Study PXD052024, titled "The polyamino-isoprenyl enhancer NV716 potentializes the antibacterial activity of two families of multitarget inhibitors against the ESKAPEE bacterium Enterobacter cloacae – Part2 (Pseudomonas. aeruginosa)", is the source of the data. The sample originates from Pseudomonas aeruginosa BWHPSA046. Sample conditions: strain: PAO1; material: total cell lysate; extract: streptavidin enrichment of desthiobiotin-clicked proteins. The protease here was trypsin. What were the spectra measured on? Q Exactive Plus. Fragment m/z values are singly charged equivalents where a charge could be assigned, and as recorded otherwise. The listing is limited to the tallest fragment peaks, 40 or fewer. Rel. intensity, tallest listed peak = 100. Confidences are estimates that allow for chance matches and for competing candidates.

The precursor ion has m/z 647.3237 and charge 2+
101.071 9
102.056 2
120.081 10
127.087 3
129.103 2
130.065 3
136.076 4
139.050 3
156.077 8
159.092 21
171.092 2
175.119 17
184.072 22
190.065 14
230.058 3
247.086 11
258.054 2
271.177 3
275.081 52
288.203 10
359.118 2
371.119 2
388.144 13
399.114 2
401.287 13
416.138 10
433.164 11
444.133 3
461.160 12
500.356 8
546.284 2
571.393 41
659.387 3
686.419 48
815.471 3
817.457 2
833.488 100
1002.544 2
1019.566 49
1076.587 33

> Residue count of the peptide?
10 residues long.

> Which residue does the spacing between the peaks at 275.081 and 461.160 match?
Between the peaks lies a gap of 186.079, matching tryptophan (W), for which the residue mass is 186.079.

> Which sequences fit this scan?
* [Carbamidomethyl]-C[Carbamidomethyl]GWFDAVILR, 0.90

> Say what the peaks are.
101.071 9 unknown
102.056 2 unknown
120.081 10 imm. F
127.087 3 unknown
129.103 2 unknown
130.065 3 unknown
136.076 4 unknown
139.050 3 unknown
156.077 8 unknown
159.092 21 imm. W
171.092 2 unknown
175.119 17 y1
184.072 22 unknown
190.065 14 a1
230.058 3 unknown
247.086 11 a2
258.054 2 unknown
271.177 3 y2-NH3
275.081 52 b2
288.203 10 y2
359.118 2 unknown
371.119 2 unknown
388.144 13 unknown
399.114 2 unknown
401.287 13 y3
416.138 10 unknown
433.164 11 a3
444.133 3 unknown
461.160 12 b3
500.356 8 y4
546.284 2 unknown
571.393 41 y5
659.387 3 unknown
686.419 48 y6
815.471 3 y7-H2O
817.457 2 unknown
833.488 100 y7
1002.544 2 y8-NH3
1019.566 49 y8
1076.587 33 y9

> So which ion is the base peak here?
What appears at m/z 833.488 is y7, namely the last 7 residues (FDAVILR), charge 1+.